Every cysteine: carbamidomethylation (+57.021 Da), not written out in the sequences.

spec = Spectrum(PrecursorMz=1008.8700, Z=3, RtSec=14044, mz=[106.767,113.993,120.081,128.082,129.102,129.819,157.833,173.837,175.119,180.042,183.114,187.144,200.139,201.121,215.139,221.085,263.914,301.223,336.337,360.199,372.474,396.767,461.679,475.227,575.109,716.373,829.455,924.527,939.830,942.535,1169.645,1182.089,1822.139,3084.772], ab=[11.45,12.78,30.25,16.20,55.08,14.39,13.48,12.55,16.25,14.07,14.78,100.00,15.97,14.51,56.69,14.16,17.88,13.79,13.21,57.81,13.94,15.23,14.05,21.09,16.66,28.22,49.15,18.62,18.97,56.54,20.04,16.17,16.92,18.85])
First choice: TIEELQN(+0.98)KILTATVDNANILLQIDNAR
How sure: long shot
Other contenders: TIEELQNKILTATVDN(+0.98)ANILLQIDNAR - long shot; TIEELQNKILTATVDNANILLQIDNAR with an M+1 precursor - long shot; TIEELQ(+0.98)NKILTATVDNANILLQIDNAR - long shot
Source protein: Keratin, type I cytoskeletal 17 (KRT17, Q04695)
Protein positions: 137-163
Organism: Homo sapiens
Interpreted peaks for the first candidate:
* 175.119 = y1
* 187.144 = a2
* 215.139 = b2
* 360.199 = y3
* 475.227 = y4
* 716.373 = y6
* 829.455 = y7
* 924.527 = y8-H2O
* 942.535 = y8

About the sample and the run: The material is from Homo sapiens. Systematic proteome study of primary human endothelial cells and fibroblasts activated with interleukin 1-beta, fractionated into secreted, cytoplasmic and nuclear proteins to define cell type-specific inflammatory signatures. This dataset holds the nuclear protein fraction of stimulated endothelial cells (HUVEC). Sample details: strain: HUVEC (primary human umbilical vein endothelial cells); material: endothelial cells; treatment: interleukin 1-beta; extract: nuclear protein fraction; method: label-free DDA, Q Exactive. Proteolysis was carried out with trypsin. Fragmentation | HCD.